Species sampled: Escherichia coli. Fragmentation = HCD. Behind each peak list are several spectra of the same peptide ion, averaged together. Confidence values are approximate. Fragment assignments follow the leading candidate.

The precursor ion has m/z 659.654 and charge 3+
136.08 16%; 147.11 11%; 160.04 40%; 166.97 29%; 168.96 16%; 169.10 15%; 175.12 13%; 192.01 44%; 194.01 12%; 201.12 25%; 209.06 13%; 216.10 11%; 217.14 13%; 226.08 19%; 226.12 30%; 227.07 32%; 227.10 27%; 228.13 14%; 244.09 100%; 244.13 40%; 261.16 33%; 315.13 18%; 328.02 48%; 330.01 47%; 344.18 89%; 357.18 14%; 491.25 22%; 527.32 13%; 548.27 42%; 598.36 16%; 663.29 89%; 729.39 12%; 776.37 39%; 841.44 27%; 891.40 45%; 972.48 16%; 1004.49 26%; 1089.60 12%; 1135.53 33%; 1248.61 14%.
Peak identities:
147.11  y1 +K
261.16  y2 +N
491.25  y4 +TE
548.27  y5 +G
663.29  y6 +D
776.37  y7 +L
891.40  y8 +D
1004.49  y9 +I
1135.53  y10 +M
1248.61  y11 +I
244.13  y2-NH3
227.07  b2-H2O
357.18  internal-AGID
Possible sequences:
* DQ[Deamidated]AGIDKIMIDLDGTENK (prob. 99%)
Modified residues: deamidation on Q2
Molecular formula: C82H137N21O33S
Backbone bonds with an ion: 10 of 17
Source protein: Enolase (eno, P0A6P9)